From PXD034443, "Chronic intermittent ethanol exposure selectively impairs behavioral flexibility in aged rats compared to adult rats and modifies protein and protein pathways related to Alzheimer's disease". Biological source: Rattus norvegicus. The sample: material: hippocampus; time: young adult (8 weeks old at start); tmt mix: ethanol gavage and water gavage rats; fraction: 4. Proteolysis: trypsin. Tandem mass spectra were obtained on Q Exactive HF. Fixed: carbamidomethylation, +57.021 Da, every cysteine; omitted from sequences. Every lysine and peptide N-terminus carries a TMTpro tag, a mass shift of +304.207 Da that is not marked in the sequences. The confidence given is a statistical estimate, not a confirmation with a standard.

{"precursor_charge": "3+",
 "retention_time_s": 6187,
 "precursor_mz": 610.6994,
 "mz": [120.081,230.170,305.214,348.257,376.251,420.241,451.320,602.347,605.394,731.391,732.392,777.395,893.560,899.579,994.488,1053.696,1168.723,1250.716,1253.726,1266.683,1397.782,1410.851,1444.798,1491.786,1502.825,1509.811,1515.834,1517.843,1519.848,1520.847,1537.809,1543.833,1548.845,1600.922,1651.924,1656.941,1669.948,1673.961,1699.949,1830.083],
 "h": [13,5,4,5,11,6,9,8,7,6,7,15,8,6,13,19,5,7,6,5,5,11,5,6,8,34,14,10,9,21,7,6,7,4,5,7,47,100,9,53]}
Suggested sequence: no peptide assigned
Precursor neutral mass: 1829.076 Da